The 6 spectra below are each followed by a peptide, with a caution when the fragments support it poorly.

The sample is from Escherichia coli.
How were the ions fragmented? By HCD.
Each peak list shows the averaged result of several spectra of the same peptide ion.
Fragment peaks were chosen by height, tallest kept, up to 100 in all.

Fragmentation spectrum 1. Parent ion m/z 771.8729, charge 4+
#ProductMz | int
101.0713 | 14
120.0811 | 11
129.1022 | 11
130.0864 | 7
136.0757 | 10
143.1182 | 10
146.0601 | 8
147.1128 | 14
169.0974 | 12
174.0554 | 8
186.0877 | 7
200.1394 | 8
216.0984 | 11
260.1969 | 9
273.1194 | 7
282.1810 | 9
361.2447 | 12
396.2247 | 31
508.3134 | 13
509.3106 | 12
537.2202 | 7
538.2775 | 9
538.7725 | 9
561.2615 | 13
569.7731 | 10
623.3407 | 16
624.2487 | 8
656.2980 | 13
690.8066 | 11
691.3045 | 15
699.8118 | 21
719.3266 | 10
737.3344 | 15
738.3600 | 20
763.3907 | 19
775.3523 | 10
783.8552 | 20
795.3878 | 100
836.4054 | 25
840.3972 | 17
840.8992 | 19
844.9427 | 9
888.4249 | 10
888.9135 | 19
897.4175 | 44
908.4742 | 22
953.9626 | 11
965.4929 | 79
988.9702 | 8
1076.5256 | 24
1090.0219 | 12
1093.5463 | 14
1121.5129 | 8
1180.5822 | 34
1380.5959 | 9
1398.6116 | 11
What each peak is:
147.1128 y1
260.1969 y2
361.2447 y3
508.3134 y4
623.3407 y5
738.3600 y6
795.3878 y7
908.4742 y8
965.4929 y9
1093.5463 y10
1180.5822 y11
844.9427 y16^2+
537.2202 b4
624.2487 b5
737.3344 b6
836.4054 b7
129.1022 y1-H2O
130.0864 y1-NH3
1076.5256 y10-NH3
538.2775 y10-H2O^2+
719.3266 b6-H2O
169.0974 int. PA
186.0877 int. QG
216.0984 int. SQ
273.1194 int. SQG
282.1810 int. PAL
396.2247 int. PALN
509.3106 int. PALNI
101.0713 imm(Q)
120.0811 imm(F)
538.7725 y10-H2O^2+ iso1
Putative peptide: FDHHSIVGN[Deamidated]N[Deamidated]WSPALNISQGLGDDFTLK
Probability correct: 75%
Next best: FDHHSIVGNN[Deamidated]WSPALN[Deamidated]ISQGLGDDFTLK, 10%; FDHHSIVGN[Deamidated]NWSPALN[Deamidated]ISQGLGDDFTLK, 10%
Too few site-determining ions to place the modification firmly.

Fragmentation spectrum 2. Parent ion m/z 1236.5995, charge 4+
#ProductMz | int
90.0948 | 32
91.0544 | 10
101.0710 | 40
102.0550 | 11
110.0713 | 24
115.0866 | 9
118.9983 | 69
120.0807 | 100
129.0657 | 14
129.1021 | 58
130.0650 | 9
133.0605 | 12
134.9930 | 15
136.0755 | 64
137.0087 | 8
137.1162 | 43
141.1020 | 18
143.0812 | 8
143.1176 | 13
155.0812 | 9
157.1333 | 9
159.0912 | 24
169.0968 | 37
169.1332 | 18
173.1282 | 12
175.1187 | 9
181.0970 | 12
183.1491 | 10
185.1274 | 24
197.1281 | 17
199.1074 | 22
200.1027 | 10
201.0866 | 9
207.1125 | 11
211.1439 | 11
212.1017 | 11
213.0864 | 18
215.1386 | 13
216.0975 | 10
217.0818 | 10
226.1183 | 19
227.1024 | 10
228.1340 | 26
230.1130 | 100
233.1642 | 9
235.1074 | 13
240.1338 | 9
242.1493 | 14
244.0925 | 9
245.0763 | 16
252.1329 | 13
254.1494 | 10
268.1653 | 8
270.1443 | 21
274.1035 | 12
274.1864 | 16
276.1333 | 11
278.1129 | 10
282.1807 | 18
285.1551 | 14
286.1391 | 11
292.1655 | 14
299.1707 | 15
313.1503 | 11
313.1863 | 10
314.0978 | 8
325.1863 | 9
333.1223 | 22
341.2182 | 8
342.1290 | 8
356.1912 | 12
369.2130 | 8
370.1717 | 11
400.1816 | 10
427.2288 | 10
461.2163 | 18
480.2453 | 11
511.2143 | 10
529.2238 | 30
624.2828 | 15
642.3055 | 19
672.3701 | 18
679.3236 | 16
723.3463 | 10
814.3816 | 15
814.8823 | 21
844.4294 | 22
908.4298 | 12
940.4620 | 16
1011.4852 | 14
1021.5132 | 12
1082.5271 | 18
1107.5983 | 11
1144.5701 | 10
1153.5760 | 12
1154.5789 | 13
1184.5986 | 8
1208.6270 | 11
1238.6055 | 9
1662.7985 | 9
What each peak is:
133.0605 y1
230.1130 y2
333.1223 y3
461.2163 y4
624.2828 y5
723.3463 y6
908.4298 y8
1021.5132 y9
1662.7985 y15
129.0657 b2
200.1027 b3
940.4620 b9
1011.4852 b10
1082.5271 b11
1153.5760 b12
679.3236 b14^2+
814.3816 b17^2+
212.1017 y2-H2O
213.0864 y2-NH3
101.0710 a2
285.1551 int. GQV
299.1707 int. IGQ
313.1503 int. PSQ
370.1717 int. PSQG
400.1816 int. SPSQ
529.2238 int. PTDSQ
642.3055 int. PTDSQI
120.0807 imm(F)
136.0755 imm(Y)
814.8823 b17^2+ iso1
1154.5789 b12 iso1
Putative peptide: GAANDLRNQAAAM[Oxidation]GGNVIYGISSPSQGMLSSFVPTDSQIIGQVYKCPN
Probability correct: 85%
Bonds covered: 17 of 47

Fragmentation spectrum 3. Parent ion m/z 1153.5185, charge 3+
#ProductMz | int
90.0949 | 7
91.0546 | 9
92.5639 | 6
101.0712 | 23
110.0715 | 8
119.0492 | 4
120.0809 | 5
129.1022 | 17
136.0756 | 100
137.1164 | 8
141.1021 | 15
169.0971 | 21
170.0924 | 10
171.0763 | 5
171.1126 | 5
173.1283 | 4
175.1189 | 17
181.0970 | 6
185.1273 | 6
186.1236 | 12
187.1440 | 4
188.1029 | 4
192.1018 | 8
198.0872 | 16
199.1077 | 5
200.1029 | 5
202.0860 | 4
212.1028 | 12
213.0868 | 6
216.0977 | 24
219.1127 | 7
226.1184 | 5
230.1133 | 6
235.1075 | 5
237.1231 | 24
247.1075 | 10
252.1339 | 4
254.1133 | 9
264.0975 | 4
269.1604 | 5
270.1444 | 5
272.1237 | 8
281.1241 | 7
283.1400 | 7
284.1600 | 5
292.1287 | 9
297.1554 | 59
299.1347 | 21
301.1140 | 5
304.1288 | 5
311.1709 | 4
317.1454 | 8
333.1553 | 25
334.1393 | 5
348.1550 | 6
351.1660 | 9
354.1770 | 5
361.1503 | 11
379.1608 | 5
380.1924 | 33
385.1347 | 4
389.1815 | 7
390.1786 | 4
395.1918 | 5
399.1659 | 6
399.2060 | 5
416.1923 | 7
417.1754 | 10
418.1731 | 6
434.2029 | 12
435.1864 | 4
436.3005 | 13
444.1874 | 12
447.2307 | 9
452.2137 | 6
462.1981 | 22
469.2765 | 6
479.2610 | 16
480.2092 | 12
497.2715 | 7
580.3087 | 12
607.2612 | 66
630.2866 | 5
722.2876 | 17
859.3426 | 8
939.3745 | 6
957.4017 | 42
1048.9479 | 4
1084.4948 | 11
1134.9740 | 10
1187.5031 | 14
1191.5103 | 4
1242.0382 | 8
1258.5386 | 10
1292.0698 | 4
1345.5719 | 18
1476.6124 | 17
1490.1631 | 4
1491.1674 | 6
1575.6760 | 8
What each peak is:
175.1189 y1
447.2307 y4
607.2612 y5
722.2876 y6
859.3426 y7
1084.4948 y9
1187.5031 y10
1258.5386 y11
1345.5719 y12
1476.6124 y13
1575.6760 y14
1048.9479 y18^2+
1134.9740 y20^2+
1191.5103 y21^2+
1242.0382 y22^2+
1490.1631 y27^2+
216.0977 b3
379.1608 b4
480.2092 b5
939.3745 y8-NH3
198.0872 b3-H2O
361.1503 b4-H2O
462.1981 b5-H2O
630.2866 b7-H2O
188.1029 a3
351.1660 a4
452.2137 a5
252.1339 int. TPA-H2O
270.1444 int. TPA
297.1554 int. PAQ
389.1815 int. VMSA
390.1786 int. SACK
497.2715 int. PAQTV
101.0712 imm(Q)
110.0715 imm(H)
136.0756 imm(Y)
Putative peptide: GGTYTPAQTVTLGDETYQVMSACKPHDC[Carbamidomethyl]GSQR
Probability correct: 99%
Bonds covered: 18 of 31

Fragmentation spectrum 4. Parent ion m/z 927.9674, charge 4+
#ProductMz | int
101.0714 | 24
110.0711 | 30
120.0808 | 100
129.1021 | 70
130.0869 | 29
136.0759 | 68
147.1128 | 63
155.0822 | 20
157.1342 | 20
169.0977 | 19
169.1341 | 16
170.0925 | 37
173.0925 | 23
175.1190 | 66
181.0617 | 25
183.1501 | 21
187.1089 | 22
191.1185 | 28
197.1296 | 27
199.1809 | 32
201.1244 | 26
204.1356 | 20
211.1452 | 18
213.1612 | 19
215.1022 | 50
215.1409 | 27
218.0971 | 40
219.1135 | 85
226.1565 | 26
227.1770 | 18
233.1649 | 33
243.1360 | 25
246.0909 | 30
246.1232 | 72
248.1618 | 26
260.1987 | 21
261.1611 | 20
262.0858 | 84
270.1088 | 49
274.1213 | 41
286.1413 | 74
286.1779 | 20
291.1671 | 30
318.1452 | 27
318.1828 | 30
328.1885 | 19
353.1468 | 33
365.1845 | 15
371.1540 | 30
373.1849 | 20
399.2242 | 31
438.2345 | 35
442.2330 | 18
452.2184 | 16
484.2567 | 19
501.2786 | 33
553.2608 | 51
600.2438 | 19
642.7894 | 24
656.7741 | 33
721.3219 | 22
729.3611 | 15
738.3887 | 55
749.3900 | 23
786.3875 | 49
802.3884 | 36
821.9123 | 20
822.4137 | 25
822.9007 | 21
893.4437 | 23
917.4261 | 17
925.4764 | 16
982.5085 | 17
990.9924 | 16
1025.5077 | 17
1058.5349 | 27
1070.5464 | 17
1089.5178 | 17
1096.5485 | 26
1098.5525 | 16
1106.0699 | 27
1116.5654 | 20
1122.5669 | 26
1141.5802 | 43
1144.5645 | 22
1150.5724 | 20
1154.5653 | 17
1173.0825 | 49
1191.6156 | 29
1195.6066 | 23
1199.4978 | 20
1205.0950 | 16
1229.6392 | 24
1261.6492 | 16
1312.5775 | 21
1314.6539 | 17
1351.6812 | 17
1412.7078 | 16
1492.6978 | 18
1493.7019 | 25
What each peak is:
147.1128 y1
204.1356 y2
291.1671 y3
438.2345 y4
553.2608 y5
749.3900 y7
893.4437 y9
1116.5654 y22^2+
219.1135 b2
318.1828 b3
822.4137 b24^3+
129.1021 y1-H2O
130.0869 y1-NH3
187.1089 y2-NH3
1098.5525 b21-H2O^2+
191.1185 a2
270.1088 int. PGD
286.1779 int. TAL
371.1540 int. PGDT
110.0711 imm(H)
120.0808 imm(F)
136.0759 imm(Y)
Putative peptide: FAVYTALLEPGDTVLGMNLAHGGHLTHGSPVN[Deamidated]FSGK
Probability correct: 90%
Bonds covered: 11 of 35

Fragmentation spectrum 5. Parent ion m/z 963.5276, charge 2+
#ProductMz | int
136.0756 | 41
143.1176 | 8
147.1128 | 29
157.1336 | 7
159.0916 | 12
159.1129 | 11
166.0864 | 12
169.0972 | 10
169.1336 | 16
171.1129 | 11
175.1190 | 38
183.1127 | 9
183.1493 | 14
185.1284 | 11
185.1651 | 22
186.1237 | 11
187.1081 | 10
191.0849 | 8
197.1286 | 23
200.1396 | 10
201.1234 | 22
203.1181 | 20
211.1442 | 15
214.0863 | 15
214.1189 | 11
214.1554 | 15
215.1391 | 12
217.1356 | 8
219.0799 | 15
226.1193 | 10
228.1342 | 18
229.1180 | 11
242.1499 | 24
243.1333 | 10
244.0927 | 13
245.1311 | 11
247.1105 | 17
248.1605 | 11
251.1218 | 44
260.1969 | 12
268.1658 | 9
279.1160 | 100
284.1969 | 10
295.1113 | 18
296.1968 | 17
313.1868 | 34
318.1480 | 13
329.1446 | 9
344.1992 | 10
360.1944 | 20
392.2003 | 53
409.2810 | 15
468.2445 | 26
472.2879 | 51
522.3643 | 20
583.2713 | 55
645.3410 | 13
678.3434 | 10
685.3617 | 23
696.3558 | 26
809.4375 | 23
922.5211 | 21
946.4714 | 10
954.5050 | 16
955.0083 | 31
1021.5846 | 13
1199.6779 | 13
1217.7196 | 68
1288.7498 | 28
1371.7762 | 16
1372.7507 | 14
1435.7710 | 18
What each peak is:
147.1128 y1
248.1605 y2
468.2445 y4
583.2713 y5
696.3558 y6
809.4375 y7
922.5211 y8
1021.5846 y9
1217.7196 y11
1288.7498 y12
279.1160 b2
392.2003 b3
678.3434 y6-H2O
1371.7762 y13-CH4SO
645.3410 b6-CH4SO
251.1218 a2
955.0083 parent-NH3^2+
169.0972 int. AP
169.1336 int. PV-CO
191.0849 int. M[Oxidation]A-CO
197.1286 int. PV
201.1234 int. IN[Deamidated]-CO
217.1356 int. ML-CO
219.0799 int. M[Oxidation]A
229.1180 int. IN[Deamidated]
245.1311 int. ML
247.1105 int. VM[Oxidation]
268.1658 int. APV
296.1968 int. PVV
318.1480 int. VM[Oxidation]A
344.1992 int. MLV
360.1944 int. LVM[Oxidation]
409.2810 int. PVVL
522.3643 int. PVVLL
136.0756 imm(Y)
Putative peptide: FMLVM[Oxidation]APVVLLIN[Deamidated]GYTK
Probability correct: 99%
Bonds covered: 12 of 16

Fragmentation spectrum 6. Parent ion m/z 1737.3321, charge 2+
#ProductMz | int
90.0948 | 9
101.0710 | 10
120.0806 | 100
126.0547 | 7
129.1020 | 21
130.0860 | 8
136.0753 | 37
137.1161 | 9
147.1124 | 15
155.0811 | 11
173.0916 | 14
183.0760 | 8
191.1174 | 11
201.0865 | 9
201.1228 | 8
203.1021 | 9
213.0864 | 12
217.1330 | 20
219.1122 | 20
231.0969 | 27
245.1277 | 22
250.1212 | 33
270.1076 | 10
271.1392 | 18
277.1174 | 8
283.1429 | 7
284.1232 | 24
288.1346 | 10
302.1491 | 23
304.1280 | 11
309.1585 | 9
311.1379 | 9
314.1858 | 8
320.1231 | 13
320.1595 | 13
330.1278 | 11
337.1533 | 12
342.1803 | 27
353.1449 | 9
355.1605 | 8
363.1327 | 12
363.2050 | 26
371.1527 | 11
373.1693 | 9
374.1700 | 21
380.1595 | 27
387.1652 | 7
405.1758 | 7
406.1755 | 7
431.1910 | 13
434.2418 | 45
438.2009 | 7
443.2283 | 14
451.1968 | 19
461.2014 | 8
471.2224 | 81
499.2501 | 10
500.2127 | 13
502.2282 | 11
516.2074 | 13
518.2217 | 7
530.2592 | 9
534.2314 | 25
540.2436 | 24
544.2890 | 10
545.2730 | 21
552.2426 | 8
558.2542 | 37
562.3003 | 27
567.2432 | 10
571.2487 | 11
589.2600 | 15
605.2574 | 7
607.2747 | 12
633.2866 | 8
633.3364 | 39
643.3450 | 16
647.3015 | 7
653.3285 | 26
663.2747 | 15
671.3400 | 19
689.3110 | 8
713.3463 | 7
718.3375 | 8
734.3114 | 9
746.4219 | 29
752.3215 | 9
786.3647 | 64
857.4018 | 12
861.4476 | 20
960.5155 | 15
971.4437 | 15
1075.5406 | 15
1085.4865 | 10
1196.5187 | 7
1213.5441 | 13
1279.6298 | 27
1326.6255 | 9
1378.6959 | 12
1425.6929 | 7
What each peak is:
147.1124 y1
250.1212 y2
363.2050 y3
434.2418 y4
562.3003 y5
633.3364 y6
746.4219 y7
861.4476 y8
960.5155 y9
1075.5406 y10
1279.6298 y12
1378.6959 y13
219.1122 b2
320.1595 b3
607.2747 b6
129.1020 y1-H2O
130.0860 y1-NH3
545.2730 y5-NH3
1425.6929 y26-NH3^2+
302.1491 b3-H2O
431.1910 b4-H2O
502.2282 b5-H2O
589.2600 b6-H2O
752.3215 b7-H2O
191.1174 a2
271.1392 int. AQA
288.1346 int. ALC
320.1231 int. GFD
330.1278 int. DVD
342.1803 int. PPF
373.1693 int. ATEA
374.1700 int. PFE
461.2014 int. PFES
471.2224 int. PPFE
558.2542 int. PPFES
671.3400 int. PPFESI
689.3110 int. PFESID
101.0710 imm(Q)
120.0806 imm(F)
136.0753 imm(Y)
Putative peptide: FATEASYPPFESIDANNQIVGFDVDLAQALCK
Probability correct: 90%
Bonds covered: 15 of 31